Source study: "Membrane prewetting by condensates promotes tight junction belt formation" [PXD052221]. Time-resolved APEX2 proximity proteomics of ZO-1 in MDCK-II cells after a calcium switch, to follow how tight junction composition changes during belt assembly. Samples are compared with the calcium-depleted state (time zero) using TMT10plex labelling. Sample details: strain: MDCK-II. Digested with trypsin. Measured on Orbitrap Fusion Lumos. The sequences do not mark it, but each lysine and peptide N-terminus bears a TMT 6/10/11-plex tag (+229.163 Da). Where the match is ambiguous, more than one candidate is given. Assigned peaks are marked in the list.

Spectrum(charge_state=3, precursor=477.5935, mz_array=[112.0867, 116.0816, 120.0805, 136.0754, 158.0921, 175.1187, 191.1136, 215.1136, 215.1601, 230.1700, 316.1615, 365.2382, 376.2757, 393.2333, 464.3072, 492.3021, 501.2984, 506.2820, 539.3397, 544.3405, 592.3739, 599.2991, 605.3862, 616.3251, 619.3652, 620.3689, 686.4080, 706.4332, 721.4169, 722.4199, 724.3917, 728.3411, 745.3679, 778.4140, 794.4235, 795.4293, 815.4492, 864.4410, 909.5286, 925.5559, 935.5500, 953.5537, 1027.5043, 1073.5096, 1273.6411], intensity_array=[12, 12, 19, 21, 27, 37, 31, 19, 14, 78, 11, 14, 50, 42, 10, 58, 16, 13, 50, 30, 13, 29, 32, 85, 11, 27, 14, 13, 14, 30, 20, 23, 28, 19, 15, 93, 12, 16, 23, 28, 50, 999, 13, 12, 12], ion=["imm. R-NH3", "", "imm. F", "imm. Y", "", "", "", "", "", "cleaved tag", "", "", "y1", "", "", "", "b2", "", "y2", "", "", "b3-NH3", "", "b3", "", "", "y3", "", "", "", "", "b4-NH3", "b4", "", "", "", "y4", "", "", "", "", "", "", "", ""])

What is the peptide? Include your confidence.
{"RDDEFYK": "secure"}